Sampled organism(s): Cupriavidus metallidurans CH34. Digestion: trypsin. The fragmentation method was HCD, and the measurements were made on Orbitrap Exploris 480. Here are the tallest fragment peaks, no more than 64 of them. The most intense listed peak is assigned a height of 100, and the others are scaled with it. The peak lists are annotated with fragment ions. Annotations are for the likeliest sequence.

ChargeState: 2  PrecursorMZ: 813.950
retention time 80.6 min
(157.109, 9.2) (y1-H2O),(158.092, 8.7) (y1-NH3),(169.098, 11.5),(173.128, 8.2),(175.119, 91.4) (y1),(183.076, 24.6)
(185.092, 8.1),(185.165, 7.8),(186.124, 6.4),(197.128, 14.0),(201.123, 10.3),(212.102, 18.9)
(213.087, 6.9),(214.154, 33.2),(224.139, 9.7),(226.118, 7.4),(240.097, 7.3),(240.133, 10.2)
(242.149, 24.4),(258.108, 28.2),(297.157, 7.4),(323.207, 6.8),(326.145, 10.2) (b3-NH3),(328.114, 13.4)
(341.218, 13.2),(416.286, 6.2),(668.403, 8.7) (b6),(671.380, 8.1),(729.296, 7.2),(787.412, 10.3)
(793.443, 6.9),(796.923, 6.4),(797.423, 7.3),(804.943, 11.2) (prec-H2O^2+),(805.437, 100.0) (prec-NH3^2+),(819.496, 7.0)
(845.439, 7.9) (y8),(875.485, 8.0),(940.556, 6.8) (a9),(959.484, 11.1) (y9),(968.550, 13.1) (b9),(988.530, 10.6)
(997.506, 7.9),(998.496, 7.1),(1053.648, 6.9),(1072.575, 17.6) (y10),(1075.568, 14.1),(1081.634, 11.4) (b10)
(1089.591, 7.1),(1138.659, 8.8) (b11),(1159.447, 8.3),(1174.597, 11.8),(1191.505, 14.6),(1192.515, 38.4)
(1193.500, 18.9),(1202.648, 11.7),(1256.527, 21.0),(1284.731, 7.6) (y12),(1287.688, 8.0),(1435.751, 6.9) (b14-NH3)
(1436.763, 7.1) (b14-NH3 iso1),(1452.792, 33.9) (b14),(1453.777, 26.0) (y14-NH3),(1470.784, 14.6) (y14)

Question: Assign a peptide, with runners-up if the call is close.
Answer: RGELVLNSVLGQADR, probability 99%

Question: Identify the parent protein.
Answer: Beta-lactamase family protein (Rmet_5786, Q1LB31), residues 43 to 57.

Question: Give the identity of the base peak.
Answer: The peak at m/z 805.437 is the ion prec-NH3^2+, which here means the whole peptide after loss of ammonia.